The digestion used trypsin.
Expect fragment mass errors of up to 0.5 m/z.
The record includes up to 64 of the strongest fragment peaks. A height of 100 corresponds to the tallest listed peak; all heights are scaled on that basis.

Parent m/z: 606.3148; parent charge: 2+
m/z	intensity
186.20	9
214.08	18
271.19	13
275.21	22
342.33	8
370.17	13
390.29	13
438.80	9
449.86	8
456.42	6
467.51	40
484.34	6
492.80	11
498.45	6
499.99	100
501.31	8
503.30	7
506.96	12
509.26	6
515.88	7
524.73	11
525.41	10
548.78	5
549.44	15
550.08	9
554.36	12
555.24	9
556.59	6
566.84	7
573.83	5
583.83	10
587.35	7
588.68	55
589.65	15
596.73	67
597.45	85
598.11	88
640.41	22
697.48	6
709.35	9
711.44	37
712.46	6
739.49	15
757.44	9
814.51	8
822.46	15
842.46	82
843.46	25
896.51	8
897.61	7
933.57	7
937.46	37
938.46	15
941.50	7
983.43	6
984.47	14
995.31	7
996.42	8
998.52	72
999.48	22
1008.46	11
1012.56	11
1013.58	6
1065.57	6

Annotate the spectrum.
* 186.20 = a2 or y2-H2O
* 214.08 = b2
* 271.19 = b3
* 275.21 = y3
* 342.33 = a4
* 370.17 = b4
* 390.29 = y4
* 484.34 = b5-NH3
* 499.99 = y10++
* 501.31 = b5
* 503.30 = y5
* 549.44 = y11++
* 554.36 = b6-H2O
* 597.45 = precursor-H2O++
* 640.41 = y6
* 709.35 = b7
* 711.44 = y7
* 712.46 = y7 isotope
* 822.46 = b8
* 842.46 = y8
* 843.46 = y8 isotope
* 937.46 = b9
* 938.46 = b9 isotope
* 941.50 = y9
* 998.52 = y10
* 999.48 = y10 isotope
* 1008.46 = b10
* 1065.57 = b11

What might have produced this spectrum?
* NVGVMAHIDAGK (99%)

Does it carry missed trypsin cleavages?
No.

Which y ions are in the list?
y3, y4, y5, y6, y7, y8, y9, y10 and y11.